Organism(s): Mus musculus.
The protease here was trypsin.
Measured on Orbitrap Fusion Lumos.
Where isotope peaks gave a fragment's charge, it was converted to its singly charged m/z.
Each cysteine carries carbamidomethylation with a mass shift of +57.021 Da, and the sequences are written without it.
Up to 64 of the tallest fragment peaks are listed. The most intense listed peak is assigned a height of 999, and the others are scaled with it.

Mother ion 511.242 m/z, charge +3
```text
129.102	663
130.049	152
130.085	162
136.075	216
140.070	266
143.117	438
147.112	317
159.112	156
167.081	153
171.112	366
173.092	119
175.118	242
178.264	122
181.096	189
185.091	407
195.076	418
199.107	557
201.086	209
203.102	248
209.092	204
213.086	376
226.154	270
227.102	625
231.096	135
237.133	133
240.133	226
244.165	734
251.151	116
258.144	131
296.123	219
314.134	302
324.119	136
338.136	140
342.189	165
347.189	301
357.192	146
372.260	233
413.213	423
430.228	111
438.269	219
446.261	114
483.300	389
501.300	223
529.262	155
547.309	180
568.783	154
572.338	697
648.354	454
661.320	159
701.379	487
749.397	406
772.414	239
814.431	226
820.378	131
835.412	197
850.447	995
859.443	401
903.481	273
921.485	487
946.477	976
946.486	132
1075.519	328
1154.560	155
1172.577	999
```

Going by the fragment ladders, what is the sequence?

The neutral mass is 1530.704 Da for the 3+ precursor at m/z 511.242.

y ladder as read from the C-terminus, with water plus a proton (19.018) as the base:
y1 147.112: +128.094 = K
y2 244.165: +97.053 = P
y3 372.260: +128.095 = K
y4 501.300: +129.040 = E
y5 572.338: +71.038 = A
y6 701.379: +129.041 = E
y7 772.414: +71.035 = A
y8 859.443: +87.029 = S
y9 946.486: +87.043 = S
y10 1075.519: +129.033 = E
y11 1172.577: +97.058 = P
Beyond the last y ion, up to the whole peptide (MH+): 359.13 = residues not identified by this step

Sequence with mass gaps: [359.13]PESSAEAEKPK.

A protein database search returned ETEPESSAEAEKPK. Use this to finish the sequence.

359.13 = ETE (calculated 359.133)
Whole peptide: calculated 1530.705 Da, measured 1530.704.

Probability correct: 0.99
Ions assigned: 147.11 [y1]; 244.17 [y2]; 372.26 [y3]; 501.30 [y4]; 251.15 [y4++]; 572.34 [y5]; 701.38 [y6]; 772.41 [y7]; 859.44 [y8]; 430.23 [y8++]; 946.49 [y9]; 1075.52 [y10]; 1172.58 [y11]; 231.10 [b2]; 129.10 [y1-H2O]; 130.09 [y1-NH3]; 226.15 [y2-H2O]; 342.19 [y6-H2O++]; 529.26 [y10-H2O++]; 1154.56 [y11-H2O]; 213.09 [b2-H2O]; 203.10 [a2]; 296.12 [int PES-H2O]; 314.13 [int PES]